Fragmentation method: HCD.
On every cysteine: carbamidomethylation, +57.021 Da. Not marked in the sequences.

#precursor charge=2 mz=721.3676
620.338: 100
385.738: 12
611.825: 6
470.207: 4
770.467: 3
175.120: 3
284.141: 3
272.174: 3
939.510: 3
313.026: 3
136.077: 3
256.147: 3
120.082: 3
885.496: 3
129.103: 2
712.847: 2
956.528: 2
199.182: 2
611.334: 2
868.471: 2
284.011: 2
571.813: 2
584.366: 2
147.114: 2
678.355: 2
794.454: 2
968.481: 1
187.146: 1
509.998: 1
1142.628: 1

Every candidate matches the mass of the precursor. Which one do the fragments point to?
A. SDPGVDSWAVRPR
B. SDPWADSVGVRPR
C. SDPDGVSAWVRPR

B; SDPWADSVGVRPR.

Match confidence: 0.99
Annotation: 620.338 is y11++, 385.738 is y7++, 611.825 is y11-NH3++, 470.207 is internal-DPWA, 770.467 is y7, 175.120 is y1, 284.141 is internal-PW, 272.174 is y2, 939.510 is y9-NH3, 256.147 is internal-PW-CO, 885.496 is y8, 956.528 is y9, 611.334 is y11-H2O++, 868.471 is y8-NH3, 571.813 is y10++, 584.366 is y5